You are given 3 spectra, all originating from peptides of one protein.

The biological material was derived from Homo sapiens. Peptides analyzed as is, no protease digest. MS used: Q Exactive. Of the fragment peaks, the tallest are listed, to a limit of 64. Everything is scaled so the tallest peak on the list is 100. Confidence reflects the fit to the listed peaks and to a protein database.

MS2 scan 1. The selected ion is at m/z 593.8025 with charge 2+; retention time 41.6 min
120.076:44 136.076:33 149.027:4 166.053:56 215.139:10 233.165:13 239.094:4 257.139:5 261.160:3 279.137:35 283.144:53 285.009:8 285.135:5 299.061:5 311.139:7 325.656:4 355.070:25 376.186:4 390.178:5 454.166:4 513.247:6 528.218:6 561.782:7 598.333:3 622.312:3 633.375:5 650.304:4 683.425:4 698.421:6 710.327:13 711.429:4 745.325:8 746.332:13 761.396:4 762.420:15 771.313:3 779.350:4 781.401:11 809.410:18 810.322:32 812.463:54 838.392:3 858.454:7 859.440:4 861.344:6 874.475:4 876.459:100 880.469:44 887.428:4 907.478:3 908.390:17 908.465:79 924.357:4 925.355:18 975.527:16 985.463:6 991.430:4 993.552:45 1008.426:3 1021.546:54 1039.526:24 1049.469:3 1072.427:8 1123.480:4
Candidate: FYNERVVIM[+15.9949] 99%
What each peak is:
* 166.05 = y1 +M[+15.9949]
* 279.14 = y2 +I
* 633.38 = y5 +RVV
* 762.42 = y6 +E
* 876.46 = y7 +N
* 1039.53 = y8 +Y
* 311.14 = b2 +FY
* 710.33 = b5 +NER
* 908.47 = b7 +VV
* 1021.55 = b8 +I
* 215.14 = y2-CH4SO
* 698.42 = y6-CH4SO
* 812.46 = y7-CH4SO
* 858.45 = y7-H2O
* 859.44 = y7-NH3
* 975.53 = y8-CH4SO
* 283.14 = a2
* 880.47 = a7
* 993.55 = a8
* 136.08 = Y immonium
Probably co-isolated: HFDLHEEM[+15.9949]L (2+, m/z 593.77): b2 285.14, b4 513.25, b5 650.30, b6 779.35, b7 908.39

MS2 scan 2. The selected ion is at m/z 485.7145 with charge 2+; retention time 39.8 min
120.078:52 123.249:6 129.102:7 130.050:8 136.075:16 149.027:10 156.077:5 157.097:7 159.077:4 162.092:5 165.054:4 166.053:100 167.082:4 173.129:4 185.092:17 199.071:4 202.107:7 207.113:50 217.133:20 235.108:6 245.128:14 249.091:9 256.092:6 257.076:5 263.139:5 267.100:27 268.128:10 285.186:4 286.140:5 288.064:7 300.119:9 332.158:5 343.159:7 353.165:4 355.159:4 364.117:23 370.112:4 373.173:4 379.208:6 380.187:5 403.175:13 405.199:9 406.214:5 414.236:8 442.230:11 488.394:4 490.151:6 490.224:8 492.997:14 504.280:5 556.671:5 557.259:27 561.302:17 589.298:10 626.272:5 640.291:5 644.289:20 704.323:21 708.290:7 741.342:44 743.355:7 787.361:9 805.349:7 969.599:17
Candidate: FPSTGVDTM[+15.9949] 99%
What each peak is:
* 166.05 = y1 +M[+15.9949]
* 267.10 = y2 +T
* 245.13 = b2 +FP
* 332.16 = b3 +S
* 490.22 = b5 +TG
* 589.30 = b6 +V
* 704.32 = b7 +D
* 249.09 = y2-H2O
* 364.12 = y3-H2O
* 708.29 = y7-H2O
* 805.35 = y8-H2O
* 787.36 = b8-H2O
* 217.13 = a2
* 561.30 = a6
* 268.13 = internal-PST-H2O
* 286.14 = internal-PST
* 343.16 = internal-PSTG
* 373.17 = internal-TGVD
* 442.23 = internal-PSTGV
* 557.26 = internal-PSTGVD
* 120.08 = F immonium

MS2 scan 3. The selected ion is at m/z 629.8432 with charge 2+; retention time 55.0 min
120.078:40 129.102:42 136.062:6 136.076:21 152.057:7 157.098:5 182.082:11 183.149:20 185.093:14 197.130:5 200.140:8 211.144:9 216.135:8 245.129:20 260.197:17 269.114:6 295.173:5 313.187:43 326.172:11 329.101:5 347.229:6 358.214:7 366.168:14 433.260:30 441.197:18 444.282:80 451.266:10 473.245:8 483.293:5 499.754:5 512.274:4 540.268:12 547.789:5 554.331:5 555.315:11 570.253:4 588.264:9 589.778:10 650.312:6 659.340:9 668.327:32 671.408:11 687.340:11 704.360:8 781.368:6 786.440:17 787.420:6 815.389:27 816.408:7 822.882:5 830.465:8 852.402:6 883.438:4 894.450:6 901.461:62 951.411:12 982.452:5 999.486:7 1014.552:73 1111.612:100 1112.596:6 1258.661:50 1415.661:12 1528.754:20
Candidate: FPLDDVQPSKL 99%
What each peak is:
* 260.20 = y2 +KL
* 347.23 = y3 +S
* 444.28 = y4 +P
* 671.41 = y6 +VQ
* 786.44 = y7 +D
* 901.46 = y8 +D
* 1014.55 = y9 +L
* 1111.61 = y10 +P
* 245.13 = b2 +FP
* 358.21 = b3 +L
* 473.25 = b4 +D
* 588.26 = b5 +D
* 687.34 = b6 +V
* 815.39 = b7 +Q
* 999.49 = b9 +PS
* 554.33 = y5-H2O
* 555.32 = y5-NH3
* 883.44 = y8-H2O
* 547.79 = y10-NH3(2+)
* 570.25 = b5-H2O
* 894.45 = b8-H2O
* 982.45 = b9-NH3
* 659.34 = a6
* 157.10 = internal-PS-CO
* 183.15 = internal-PL-CO
* 185.09 = internal-PS
* 211.14 = internal-PL
* 216.14 = internal-SK
* 313.19 = internal-PSK
* 326.17 = internal-PLD
* 441.20 = internal-PLDD
* 540.27 = internal-PLDDV
* 668.33 = internal-PLDDVQ

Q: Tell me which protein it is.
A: Mediator of RNA polymerase II transcription subunit 24 (MED24, O75448).

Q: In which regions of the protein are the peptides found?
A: FYNERVVIM (658-666), FPSTGVDTM (687-695), FPLDDVQPSKL (847-857).

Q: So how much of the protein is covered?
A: 29 of 989 residues (3%).